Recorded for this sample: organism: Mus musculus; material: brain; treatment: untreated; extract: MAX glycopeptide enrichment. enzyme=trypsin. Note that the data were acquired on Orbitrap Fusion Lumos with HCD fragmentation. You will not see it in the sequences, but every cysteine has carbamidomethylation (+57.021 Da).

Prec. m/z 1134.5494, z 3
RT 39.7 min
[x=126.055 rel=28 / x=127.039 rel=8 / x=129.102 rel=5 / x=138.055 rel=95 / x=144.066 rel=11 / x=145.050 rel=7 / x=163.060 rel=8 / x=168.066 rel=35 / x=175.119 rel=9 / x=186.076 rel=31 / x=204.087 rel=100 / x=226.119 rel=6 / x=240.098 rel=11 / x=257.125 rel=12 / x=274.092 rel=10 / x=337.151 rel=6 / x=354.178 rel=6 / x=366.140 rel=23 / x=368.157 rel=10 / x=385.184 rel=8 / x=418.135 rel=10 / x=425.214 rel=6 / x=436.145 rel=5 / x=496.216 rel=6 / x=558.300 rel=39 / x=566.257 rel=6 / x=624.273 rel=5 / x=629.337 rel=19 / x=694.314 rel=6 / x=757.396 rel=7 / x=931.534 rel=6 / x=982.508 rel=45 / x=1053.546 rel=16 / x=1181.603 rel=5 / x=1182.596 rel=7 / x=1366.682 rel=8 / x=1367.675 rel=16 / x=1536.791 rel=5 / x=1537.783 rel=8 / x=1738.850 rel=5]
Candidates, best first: none found